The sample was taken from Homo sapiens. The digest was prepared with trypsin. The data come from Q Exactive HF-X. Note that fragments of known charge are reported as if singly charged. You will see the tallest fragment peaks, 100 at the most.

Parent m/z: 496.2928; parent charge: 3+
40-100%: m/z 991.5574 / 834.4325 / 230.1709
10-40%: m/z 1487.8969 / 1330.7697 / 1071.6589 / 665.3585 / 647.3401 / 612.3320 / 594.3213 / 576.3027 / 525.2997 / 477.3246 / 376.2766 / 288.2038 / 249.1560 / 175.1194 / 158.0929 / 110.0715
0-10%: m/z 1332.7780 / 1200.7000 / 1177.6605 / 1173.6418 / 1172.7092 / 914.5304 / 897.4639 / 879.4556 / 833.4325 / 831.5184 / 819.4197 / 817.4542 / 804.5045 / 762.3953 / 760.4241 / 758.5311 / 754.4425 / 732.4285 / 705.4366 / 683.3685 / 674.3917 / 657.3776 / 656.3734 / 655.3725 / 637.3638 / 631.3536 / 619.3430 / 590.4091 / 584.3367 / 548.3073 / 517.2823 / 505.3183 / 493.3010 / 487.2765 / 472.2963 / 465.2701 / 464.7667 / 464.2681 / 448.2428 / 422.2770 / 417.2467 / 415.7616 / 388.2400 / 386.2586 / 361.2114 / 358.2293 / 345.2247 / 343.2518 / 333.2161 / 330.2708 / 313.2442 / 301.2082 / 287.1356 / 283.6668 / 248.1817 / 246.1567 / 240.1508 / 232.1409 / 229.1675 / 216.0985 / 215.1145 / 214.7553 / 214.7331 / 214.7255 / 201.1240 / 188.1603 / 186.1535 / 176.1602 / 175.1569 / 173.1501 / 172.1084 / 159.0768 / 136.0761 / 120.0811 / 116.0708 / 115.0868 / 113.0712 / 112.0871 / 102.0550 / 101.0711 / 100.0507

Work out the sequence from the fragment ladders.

The precursor m/z of 496.2928 at charge 3+ translates to a neutral mass of 1485.857 Da.

y ions, from the C-terminus, starting at water plus a proton (19.018):
y1 376.2766: +357.2588 = K(+229.16)
y2 477.3246: +101.0480 = T
y3 590.4091: +113.0845 = L/I
y4 705.4366: +115.0275 = D
y5 804.5045: +99.0679 = V
Delta mass, final y ion to intact peptide (MH+): 682.36 = a gap of unknown composition

Take a proton (1.007) as the start and read the b series from the N-terminus:
b1 301.2082: +300.2009 = A with the terminal +229.16
b2 388.2400: +87.0318 = S
b3 525.2997: +137.0597 = H
b4 612.3320: +87.0323 = S
b5 683.3685: +71.0365 = A
b7 897.4639: +214.0954 = a mass that would fit D + V
Delta mass, final b ion to full peptide (MH+ minus water): 571.39 = a gap of unknown composition

The matching peptide is [TMT6plex]-ASHSAVDITK[TMT6plex]; 1485.856 Da is its calculated mass. Telling L from I takes more than these masses.

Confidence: secure
Fragment assignments: 110.0715: imm(H), 230.1709: whole tag, 301.2082: b1, 376.2766: y1, 388.2400: b2, 477.3246: y2, 525.2997: b3, 584.3367: a4, 590.4091: y3, 594.3213: b4-18, 612.3320: b4, 655.3725: a5, 665.3585: b5-18, 683.3685: b5, 705.4366: y4, 804.5045: y5, 879.4556: b7-18, 897.4639: b7